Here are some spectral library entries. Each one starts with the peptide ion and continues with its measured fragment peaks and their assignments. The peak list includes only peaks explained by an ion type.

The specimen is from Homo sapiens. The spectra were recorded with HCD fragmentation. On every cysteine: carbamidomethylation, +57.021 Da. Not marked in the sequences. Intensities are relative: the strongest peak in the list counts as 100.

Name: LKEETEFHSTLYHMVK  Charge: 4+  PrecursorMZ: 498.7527
[110.072, 25] "imm H";
[120.081, 8] "imm F";
[129.102, 100] "y(1)-H2O";
[130.087, 10] "y(1)-NH3";
[136.076, 14] "imm Y";
[147.113, 13] "y(1)";
[189.088, 2] "internal-ST";
[213.087, 8] "internal-ET-H2O";
[225.159, 3] "b(2)-NH3";
[231.097, 10] "internal-ET";
[241.082, 9] "internal-EE-H2O";
[242.186, 14] "b(2)";
[246.182, 7] "y(2)";
[257.140, 2] "internal-FH-CO";
[257.644, 4] "y(4)^2";
[259.092, 3] "internal-EE";
[269.107, 5] "internal-HM";
[285.134, 9] "internal-FH";
[339.177, 2] "y(5)^2";
[368.178, 3] "internal-HMV";
[371.228, 4] "b(3)";
[377.222, 14] "y(3)";
[421.550, 3] "y(10)^3";
[432.168, 2] "internal-YHM";
[489.758, 6] "y(8)^2";
[514.281, 16] "y(4)";
[549.288, 2] "y(9)-H2O^2";
[558.288, 7] "y(9)^2";
[592.787, 2] "b(10)-H2O^2";
[631.818, 8] "y(10)^2";
[677.344, 15] "y(5)";
[687.336, 3] "y(11)-H2O^2";
[696.342, 3] "y(11)^2";
[730.362, 5] "b(6)";
[739.864, 2] "b(12)^2";
[746.867, 8] "y(12)^2";
[790.428, 6] "y(6)";
[877.434, 2] "b(7)";
[891.480, 3] "y(7)";
[978.506, 9] "y(8)"
Estimated probability: 99%

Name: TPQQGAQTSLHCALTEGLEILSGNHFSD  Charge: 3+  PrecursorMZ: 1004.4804
[101.071, 46] "imm Q";
[110.072, 40] "imm H";
[120.081, 47] "imm F";
[171.113, 41] "a(2)";
[199.108, 36] "b(2)";
[226.119, 40] "internal-PQ";
[309.156, 37] "b(3)-H2O";
[327.167, 25] "b(3)";
[455.225, 49] "b(4)";
[655.297, 41] "b(12)^2";
[676.265, 48] "y(6)";
[690.821, 73] "b(13)^2";
[738.353, 29] "b(14)-H2O^2";
[747.361, 53] "b(14)^2";
[763.298, 100] "y(7)";
[788.877, 26] "b(15)-H2O^2";
[789.378, 32] "b(15)-NH3^2";
[853.900, 30] "b(16)-NH3^2";
[862.404, 35] "b(16)^2";
[876.382, 83] "y(8)";
[890.922, 40] "b(17)^2";
[989.471, 62] "y(9)";
[994.487, 29] "b(10)-H2O";
[998.483, 48] "p-H2O^3";
[998.802, 51] "p-NH3^3";
[1011.982, 53] "b(19)^2";
[1012.488, 85] "b(10)";
[1068.527, 37] "b(20)^2";
[1100.511, 27] "y(20)^2";
[1118.508, 57] "y(10)";
[1231.603, 31] "y(11)";
[1279.115, 36] "y(24)^2";
[1279.606, 68] "y(24)^2 iso1";
[1288.615, 71] "y(12)";
[1399.653, 31] "y(13)-H2O";
[1417.664, 40] "y(13)";
[1518.716, 47] "y(14)"
Estimated probability: 99%

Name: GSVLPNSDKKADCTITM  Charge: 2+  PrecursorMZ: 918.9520
[150.059, 3] "y(1)";
[187.145, 3] "internal-TI-CO";
[212.104, 6] "internal-PN";
[215.140, 5] "internal-TI";
[226.120, 100] "b(3)-H2O";
[244.131, 71] "b(3)";
[251.107, 13] "y(2)";
[299.138, 2] "internal-PNS";
[329.220, 12] "a(4)";
[357.215, 19] "b(4)";
[414.164, 7] "internal-PNSD";
[542.261, 5] "internal-PNSDK";
[625.274, 3] "y(5)";
[670.357, 4] "internal-PNSDKK";
[731.843, 3] "y(13)-H2O^2";
[732.340, 3] "y(13)-NH3^2";
[737.358, 5] "b(14)^2";
[740.847, 30] "y(13)^2";
[784.898, 3] "b(15)-H2O^2";
[788.382, 2] "y(14)-H2O^2";
[793.899, 8] "b(15)^2";
[797.387, 10] "y(14)^2";
[835.414, 3] "b(16)-H2O^2";
[835.917, 4] "b(16)-NH3^2";
[844.424, 7] "b(16)^2";
[909.946, 6] "p-H2O^2";
[939.440, 3] "y(8)";
[1067.532, 5] "y(9)";
[1097.597, 3] "b(11)";
[1269.594, 4] "y(11)";
[1383.621, 3] "y(12)";
[1462.668, 3] "y(13)-H2O";
[1463.671, 5] "y(13)-NH3";
[1480.687, 49] "y(13)"
Estimated probability: 99%